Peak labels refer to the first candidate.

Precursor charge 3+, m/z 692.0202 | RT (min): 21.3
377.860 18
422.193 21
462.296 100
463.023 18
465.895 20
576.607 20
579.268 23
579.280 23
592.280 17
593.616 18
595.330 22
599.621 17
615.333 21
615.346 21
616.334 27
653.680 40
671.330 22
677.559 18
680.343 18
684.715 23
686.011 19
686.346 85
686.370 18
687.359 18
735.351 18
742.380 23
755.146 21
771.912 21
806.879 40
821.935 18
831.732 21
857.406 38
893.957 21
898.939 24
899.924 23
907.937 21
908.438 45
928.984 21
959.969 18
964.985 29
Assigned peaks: 462.296 [y4] | 686.346 [precursor-NH3³⁺] | 908.438 [b16²⁺ M+1] | 653.680 [y17³⁺] | 806.879 [b14²⁺] | 857.406 [b15²⁺] | 898.939 [b16-H2O²⁺] | 595.330 [y10²⁺] | 907.937 [b16²⁺] | 771.912 [y13-NH3²⁺]
What it could be:
1) DDANVVRDRDLEVDTTLK (60%)

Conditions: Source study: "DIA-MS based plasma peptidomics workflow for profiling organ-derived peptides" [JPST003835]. Organism of origin: Mus musculus. The sample: material: plasma; extract: endogenous peptide extract. Digestion protocol: none (no protease). Run on timsTOF HT.